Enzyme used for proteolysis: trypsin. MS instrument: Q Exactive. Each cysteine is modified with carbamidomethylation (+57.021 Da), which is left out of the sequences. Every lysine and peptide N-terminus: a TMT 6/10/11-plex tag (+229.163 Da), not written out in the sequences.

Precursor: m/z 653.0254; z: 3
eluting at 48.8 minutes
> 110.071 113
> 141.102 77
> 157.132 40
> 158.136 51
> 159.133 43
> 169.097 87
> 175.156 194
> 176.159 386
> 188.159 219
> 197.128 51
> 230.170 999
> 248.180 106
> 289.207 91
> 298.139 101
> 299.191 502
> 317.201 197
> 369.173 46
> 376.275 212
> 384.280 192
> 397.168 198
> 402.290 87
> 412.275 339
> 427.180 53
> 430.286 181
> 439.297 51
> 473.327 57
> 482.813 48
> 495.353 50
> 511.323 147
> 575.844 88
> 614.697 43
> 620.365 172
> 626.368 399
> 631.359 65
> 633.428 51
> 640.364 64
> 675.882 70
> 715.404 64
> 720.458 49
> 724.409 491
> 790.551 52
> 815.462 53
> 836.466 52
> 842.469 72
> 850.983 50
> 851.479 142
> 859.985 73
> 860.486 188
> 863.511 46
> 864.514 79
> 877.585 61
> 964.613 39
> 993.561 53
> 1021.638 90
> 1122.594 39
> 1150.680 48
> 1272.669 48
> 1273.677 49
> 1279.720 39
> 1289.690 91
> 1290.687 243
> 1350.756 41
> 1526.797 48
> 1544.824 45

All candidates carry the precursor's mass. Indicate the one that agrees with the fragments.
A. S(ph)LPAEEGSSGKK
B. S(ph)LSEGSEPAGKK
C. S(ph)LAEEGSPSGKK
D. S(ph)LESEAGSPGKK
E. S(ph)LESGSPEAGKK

Candidate A, S(ph)LPAEEGSSGKK.

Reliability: high
Explained peaks: tag ion at 230.170; internal PAE at 298.139; a1 at 369.173; y1 at 376.275; b1 at 397.168; b2-H3PO4 at 412.275; internal PAEE at 427.180; y4 2+ at 439.297; y5 2+ at 482.813; y6 2+ at 511.323; y7 2+ at 575.844; prec-H3PO4 3+ at 620.365; y8-H2O 2+ at 631.359; y8 2+ at 640.364; y9 2+ at 675.882; y10-H2O 2+ at 715.404; y10 2+ at 724.409; y3 at 790.551; y4 at 877.585; y5 at 964.613; y6 at 1021.638; y7 at 1150.680; y8 at 1279.720; y9 at 1350.756